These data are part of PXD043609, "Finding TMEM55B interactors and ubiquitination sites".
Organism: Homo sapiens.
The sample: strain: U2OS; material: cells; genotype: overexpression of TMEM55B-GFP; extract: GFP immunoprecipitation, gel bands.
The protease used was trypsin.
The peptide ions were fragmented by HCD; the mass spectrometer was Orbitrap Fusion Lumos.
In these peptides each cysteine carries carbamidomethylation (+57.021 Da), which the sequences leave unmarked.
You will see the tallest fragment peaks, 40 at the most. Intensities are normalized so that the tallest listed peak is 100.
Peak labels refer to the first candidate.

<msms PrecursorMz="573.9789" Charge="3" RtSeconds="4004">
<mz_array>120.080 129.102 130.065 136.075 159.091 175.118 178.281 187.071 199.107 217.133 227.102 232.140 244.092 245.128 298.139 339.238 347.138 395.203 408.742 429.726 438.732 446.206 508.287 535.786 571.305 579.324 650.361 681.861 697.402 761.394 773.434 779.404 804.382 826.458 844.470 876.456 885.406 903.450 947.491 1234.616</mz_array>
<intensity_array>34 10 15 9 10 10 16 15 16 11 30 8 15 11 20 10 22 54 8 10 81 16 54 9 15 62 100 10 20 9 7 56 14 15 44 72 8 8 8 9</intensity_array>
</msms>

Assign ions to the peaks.
y6	650.361
y8^2	438.732
y8	876.456
y5	579.324
y7	779.404
y3	395.203
y4	508.287
b7	844.470
Imm-F	120.080
int(PE)	227.102
int(PIKWTA)	697.402
int(APE)	298.139
int(PE-28)	199.107
b10^2	571.305
b7-18	826.458
a2	217.133
b2	245.128
y8-18^2	429.726
y1	175.118
Imm-W	159.091
int(PIK)	339.238
y12^2	681.861
b9^2	535.786
y11	1234.616
y7-18	761.394
Imm-Y	136.075
y2	232.140
y9	947.491
b6	773.434

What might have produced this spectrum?
FPIKWTAPEAALYGR
Chance of being right: 0.99